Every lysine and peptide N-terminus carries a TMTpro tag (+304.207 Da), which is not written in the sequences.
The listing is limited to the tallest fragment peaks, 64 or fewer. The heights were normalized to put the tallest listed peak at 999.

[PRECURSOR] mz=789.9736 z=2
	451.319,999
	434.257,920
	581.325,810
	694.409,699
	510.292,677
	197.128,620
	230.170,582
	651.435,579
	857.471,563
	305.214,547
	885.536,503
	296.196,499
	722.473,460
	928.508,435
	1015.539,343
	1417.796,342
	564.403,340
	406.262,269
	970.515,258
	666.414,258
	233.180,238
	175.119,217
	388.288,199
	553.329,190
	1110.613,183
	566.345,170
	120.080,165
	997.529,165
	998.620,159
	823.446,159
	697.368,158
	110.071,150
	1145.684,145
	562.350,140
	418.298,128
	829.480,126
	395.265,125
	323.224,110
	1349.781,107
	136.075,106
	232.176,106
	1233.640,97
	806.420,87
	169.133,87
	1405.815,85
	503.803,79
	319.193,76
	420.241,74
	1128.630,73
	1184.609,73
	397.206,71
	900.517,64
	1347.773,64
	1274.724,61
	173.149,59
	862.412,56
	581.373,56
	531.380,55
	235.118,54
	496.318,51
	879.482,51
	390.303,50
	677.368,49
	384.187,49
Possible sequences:
1. EFIYASLK 99%
Molecular formula: C63[13C]14H121N11[15N]4O19 | Calculated mass: 1577.9314 Da | Explained intensity: 59% | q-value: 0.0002 | Protein: Exocyst complex component 6 (Exoc6, Q8R313) | Position in protein: 492-499 | Order not fixed by the main ion series: none
Fragment annotation:
	451.319,999 <y1>
	434.257,920 <b1>
	581.325,810 <b2>
	694.409,699 <b3>
	510.292,677 <?>
	197.128,620 <?>
	230.170,582 <?>
	651.435,579 <y3>
	857.471,563 <b4>
	305.214,547 <whole tag>
	885.536,503 <y5>
	296.196,499 <?>
	722.473,460 <y4>
	928.508,435 <b5>
	1015.539,343 <b6>
	1417.796,342 <?>
	564.403,340 <y2>
	406.262,269 <a1>
	970.515,258 <?>
	666.414,258 <a3>
	233.180,238 <?>
	175.119,217 <?>
	388.288,199 <?>
	553.329,190 <a2>
	1110.613,183 <b7-H2O>
	566.345,170 <?>
	120.080,165 <imm(F)>
	997.529,165 <b6-H2O>
	998.620,159 <y6>
	823.446,159 <?>
	697.368,158 <?>
	110.071,150 <?>
	1145.684,145 <y7>
	562.350,140 <?>
	418.298,128 <?>
	829.480,126 <a4>
	395.265,125 <?>
	323.224,110 <?>
	1349.781,107 <?>
	136.075,106 <imm(Y)>
	232.176,106 <?>
	1233.640,97 <?>
	806.420,87 <?>
	169.133,87 <?>
	1405.815,85 <?>
	503.803,79 <?>
	319.193,76 <?>
	420.241,74 <?>
	1128.630,73 <b7>
	1184.609,73 <?>
	397.206,71 <?>
	900.517,64 <a5>
	1347.773,64 <?>
	1274.724,61 <?>
	173.149,59 <?>
	862.412,56 <?>
	581.373,56 <?>
	531.380,55 <?>
	235.118,54 <?>
	496.318,51 <?>
	879.482,51 <?>
	390.303,50 <?>
	677.368,49 <?>
	384.187,49 <?>

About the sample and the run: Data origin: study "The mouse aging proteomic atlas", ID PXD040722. Organism of origin: Mus musculus. The sample: strain: C57BL/6J; genotype: wild type; mixed in run: ages 6, 15, 24 and 30 months. Proteins were cut into peptides with trypsin. Measured on Orbitrap Fusion Lumos.